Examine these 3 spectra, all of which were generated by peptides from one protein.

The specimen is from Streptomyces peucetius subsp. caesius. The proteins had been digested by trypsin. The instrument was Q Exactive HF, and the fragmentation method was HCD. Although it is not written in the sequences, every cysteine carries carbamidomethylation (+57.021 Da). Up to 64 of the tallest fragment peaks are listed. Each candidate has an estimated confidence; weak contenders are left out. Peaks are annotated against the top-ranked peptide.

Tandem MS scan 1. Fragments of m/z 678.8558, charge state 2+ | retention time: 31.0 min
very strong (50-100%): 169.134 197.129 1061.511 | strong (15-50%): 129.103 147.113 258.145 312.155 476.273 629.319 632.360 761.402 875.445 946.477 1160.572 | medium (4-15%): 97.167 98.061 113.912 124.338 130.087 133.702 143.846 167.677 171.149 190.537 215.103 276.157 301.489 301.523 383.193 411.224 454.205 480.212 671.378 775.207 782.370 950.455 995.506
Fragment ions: y1+ = 147.113 | y2+ = 276.157 | y4+ = 476.273 | y6+ = 632.360 | y7+ = 761.402 | y8+ = 875.445 | y9+ = 946.477 | y10+ = 1061.511 | y11+ = 1160.572 | y12++ = 629.319 | b2+ = 197.129 | b4+ = 411.224 | b8+ = 782.370 | y1-H2O+ = 129.103 | y1-NH3+ = 130.087 | y2-H2O+ = 258.145 | b10-H2O+ = 950.455 | a2+ = 169.134 | int(VD) = 215.103 | int(PVD) = 312.155 | int(PVDA) = 383.193
Proposed peptide: VPVDANEGVSIEK
Conf.: 99%

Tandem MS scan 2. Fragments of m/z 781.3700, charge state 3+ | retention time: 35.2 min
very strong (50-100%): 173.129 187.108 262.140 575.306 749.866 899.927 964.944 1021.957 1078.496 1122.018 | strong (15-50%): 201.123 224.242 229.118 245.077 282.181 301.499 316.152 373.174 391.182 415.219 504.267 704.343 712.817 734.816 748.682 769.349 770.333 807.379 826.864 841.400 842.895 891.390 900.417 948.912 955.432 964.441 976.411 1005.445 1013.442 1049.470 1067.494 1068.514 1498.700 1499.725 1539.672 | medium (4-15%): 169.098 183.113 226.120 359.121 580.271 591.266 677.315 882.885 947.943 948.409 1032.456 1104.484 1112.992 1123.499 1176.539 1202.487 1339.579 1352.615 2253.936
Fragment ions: y2+ = 262.140 | y3+ = 391.182 | y4+ = 504.267 | y5+ = 575.306 | y6+ = 704.343 | y7+ = 841.400 | y9+ = 1067.494 | y12++ = 749.866 | y13++ = 807.379 | y14++ = 842.895 | y15++ = 899.927 | y16++ = 964.441 | y17++ = 1021.957 | y18++ = 1078.496 | y19++ = 1122.018 | b2+ = 187.108 | b4+ = 415.219 | y3-H2O+ = 373.174 | y9-H2O+ = 1049.470 | y16-H2O++ = 955.432 | y17-NH3++ = 1013.442 | y19-H2O++ = 1112.992 | b2-H2O+ = 169.098 | b3-H2O+ = 282.181 | b18-NH3++ = 1032.456 | int(SL-CO) = 173.129 | int(SL-H2O) = 183.113 | int(SL) = 201.123 | int(QP) = 226.120 | int(LD) = 229.118 | int(DE) = 245.077 | int(SLD) = 316.152 | int(DEN) = 359.121 | y16++ 13C = 964.944
Proposed peptide: VSLDENADFRQPEHEALEDK
Conf.: 99%

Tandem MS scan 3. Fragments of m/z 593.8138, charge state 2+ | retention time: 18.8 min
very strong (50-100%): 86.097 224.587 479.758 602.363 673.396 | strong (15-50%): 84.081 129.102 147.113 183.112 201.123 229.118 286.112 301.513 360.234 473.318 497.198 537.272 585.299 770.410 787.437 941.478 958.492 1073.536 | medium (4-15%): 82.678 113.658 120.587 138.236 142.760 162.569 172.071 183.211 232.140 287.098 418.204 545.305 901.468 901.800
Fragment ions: y1+ = 147.113 | y3+ = 360.234 | y4+ = 473.318 | y5+ = 602.363 | y6+ = 673.396 | y7+ = 787.437 | y8+ = 901.468 | y9+ = 958.492 | y9++ = 479.758 | y10+ = 1073.536 | y10++ = 537.272 | b2+ = 229.118 | y1-H2O+ = 129.102 | y7-NH3+ = 770.410 | y9-NH3+ = 941.478 | b5-NH3+ = 497.198 | a2+ = 201.123 | prec-NH3++ = 585.299 | int(GN) = 172.071 | int(GNN) = 286.112 | int(DGN) = 287.098 | imm. K-NH3 = 84.081 | imm. L/I = 86.097
Proposed peptide: LDGNNAELGRK
Conf.: 99%

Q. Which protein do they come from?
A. Succinate--CoA ligase [ADP-forming] subunit beta (sucC, A0ABY6IA98).

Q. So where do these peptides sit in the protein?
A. VPVDANEGVSIEK (140-152), VSLDENADFRQPEHEALEDK (209-228), LDGNNAELGRK (352-362).

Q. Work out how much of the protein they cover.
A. Coverage: 44 of 393 residues, 11%.